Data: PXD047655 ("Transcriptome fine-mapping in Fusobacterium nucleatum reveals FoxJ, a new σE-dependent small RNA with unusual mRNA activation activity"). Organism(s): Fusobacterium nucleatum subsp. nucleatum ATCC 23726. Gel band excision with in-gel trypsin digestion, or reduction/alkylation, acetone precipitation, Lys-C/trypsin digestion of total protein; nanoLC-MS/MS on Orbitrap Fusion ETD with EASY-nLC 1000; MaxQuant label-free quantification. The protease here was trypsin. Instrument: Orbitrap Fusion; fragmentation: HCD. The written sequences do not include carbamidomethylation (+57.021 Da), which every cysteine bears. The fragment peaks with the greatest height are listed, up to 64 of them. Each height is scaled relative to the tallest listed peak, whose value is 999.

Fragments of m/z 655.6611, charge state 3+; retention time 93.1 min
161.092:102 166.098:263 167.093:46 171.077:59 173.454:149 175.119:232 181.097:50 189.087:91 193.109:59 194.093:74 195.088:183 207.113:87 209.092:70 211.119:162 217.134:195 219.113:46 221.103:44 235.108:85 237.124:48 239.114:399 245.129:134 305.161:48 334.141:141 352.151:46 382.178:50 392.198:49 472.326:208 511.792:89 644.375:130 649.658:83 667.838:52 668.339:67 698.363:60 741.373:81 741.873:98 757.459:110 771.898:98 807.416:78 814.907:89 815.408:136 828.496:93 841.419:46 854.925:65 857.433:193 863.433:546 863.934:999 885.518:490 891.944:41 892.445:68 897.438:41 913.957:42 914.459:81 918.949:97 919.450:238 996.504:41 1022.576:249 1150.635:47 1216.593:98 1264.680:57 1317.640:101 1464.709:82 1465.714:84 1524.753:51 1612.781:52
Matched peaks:
* 175.119 = y1 +R
* 472.326 = y4 +LAL
* 644.375 = y6 +GD
* 757.459 = y7 +L
* 828.496 = y8 +A
* 885.518 = y9 +G
* 1022.576 = y10 +H
* 511.792 = y10^2
* 1150.635 = y11 +Q
* 1264.680 = y12 +N
* 698.363 = y13^2 +M
* 771.898 = y14^2 +F
* 807.416 = y15^2 +A
* 189.087 = b2 +ST
* 352.151 = b3 +Y
* 171.077 = b2-H2O
* 334.141 = b3-H2O
* 161.092 = a2
* 649.658 = prec-H2O^3
* 382.178 = internal YAF
Top candidate: STYAFMNQHGALGDLALR
P(correct): 0.99
Mods: none
Formula: C86H133N25O26S
Calculated mass: 1963.9574 Da
Explained intensity: 31%
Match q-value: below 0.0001
Protein match: ABC transporter, substrate-binding protein, family 5 (HMPREF0397_1636, D5REK1)
Residues: 274-291
Organism: Fusobacterium nucleatum
Stretches of unproven order: S1-T2, G13-D14, L15-L17